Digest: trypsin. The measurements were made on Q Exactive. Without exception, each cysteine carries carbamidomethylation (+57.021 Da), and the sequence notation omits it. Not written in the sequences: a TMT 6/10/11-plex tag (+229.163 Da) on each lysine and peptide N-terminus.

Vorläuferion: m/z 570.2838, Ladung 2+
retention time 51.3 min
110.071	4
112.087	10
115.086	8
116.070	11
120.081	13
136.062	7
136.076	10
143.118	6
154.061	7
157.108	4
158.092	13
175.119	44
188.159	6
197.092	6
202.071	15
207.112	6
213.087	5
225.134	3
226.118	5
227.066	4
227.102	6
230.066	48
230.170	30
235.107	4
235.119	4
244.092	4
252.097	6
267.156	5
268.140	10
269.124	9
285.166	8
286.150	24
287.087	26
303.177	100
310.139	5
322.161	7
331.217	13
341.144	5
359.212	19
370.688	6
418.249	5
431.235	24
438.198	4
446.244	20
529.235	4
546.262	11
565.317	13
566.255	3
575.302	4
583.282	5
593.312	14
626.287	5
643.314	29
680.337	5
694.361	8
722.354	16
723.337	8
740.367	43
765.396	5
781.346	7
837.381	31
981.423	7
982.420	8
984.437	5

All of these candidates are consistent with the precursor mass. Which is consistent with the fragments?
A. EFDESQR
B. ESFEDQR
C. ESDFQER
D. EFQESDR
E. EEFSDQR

B, which is ESFEDQR. Ion types: b and y; matched: 5 for A, 8 for B, 4 for C, 3 for D and 6 for E.

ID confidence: 90%
Ion assignments: 112.087 immonium R-NH3 | 120.081 immonium F | 157.108 y1-H2O | 158.092 y1-NH3 | 175.119 y1 | 207.112 int(SF-CO) | 230.170 tag ion | 235.107 int(SF) | 244.092 int(DQ) | 285.166 y2-H2O | 286.150 y2-NH3 | 303.177 y2 | 331.217 a1 | 359.212 b1 | 418.249 a2 | 446.244 b2 | 529.235 y4-H2O | 565.317 a3 | 575.302 b3-H2O | 593.312 b3 | 694.361 a4 | 722.354 b4 | 781.346 y6 | 837.381 b5